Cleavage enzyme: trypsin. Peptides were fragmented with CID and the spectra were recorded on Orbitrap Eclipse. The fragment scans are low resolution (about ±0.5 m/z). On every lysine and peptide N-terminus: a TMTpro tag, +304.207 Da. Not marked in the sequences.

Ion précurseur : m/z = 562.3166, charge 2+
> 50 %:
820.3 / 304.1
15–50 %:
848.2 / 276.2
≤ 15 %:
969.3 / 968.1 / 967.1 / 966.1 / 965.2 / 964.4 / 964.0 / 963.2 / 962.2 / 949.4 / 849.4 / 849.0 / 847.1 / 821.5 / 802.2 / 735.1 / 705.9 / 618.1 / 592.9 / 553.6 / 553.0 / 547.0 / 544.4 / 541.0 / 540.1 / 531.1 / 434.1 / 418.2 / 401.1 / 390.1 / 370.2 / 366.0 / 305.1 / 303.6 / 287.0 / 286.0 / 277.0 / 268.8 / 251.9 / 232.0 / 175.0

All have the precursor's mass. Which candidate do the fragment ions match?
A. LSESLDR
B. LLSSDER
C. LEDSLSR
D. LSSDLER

Answer B: LLSSDER. Matched b and y ion counts: 4 for A, 9 for B, 6 for C and 6 for D.

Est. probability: 0.85
Annotation: y1 175.0, y2-NH3 287.0, y2 304.1, b1 418.2, b5 820.3, b6 949.4